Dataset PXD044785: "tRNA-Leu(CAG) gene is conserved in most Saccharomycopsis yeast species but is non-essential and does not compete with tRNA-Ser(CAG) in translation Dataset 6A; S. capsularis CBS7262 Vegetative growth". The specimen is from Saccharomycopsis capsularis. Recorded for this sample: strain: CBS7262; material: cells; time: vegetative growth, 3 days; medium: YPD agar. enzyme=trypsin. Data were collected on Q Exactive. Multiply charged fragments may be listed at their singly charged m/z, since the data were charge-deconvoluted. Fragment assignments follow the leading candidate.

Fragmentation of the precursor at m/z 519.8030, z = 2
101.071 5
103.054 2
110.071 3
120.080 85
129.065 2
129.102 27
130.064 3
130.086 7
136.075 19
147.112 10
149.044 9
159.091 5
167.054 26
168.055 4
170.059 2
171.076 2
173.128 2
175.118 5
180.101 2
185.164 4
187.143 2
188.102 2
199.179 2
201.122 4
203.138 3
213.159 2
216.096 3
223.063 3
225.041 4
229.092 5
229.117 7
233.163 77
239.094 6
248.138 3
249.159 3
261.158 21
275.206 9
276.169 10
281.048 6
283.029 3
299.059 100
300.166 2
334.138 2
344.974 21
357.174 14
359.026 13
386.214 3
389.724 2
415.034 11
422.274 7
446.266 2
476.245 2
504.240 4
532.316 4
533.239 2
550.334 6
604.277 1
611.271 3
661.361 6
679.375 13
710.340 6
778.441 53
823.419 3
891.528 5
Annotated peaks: y1 +K 147.11; y2 +K 275.21; y3 +F 422.27; y4 +Q 550.33; y5 +E 679.38; y6 +V 778.44; y6²⁺ 389.72; y7 +I 891.53; y7²⁺ 446.27; b2 +FI 261.16; y1-H2O 129.10; y1-NH3 130.09; y5-H2O 661.36; a2 233.16; int IV-CO 185.16; int VE-CO 201.12; int IV 213.16; int VE 229.12; int FK 276.17; int VEQ 357.17; int VEQF 504.24; imm Q 101.07; imm F 120.08
Ranked matches:
#1 FIVEQFKK (high)
Elemental formula: C51H79N11O12
Theoretical neutral mass: 1037.5910 Da
Error: +0.5 ppm
Cleavages seen: 7 of 7
Measured neutral mass: 1037.591 Da
Order not shown by the fragments: none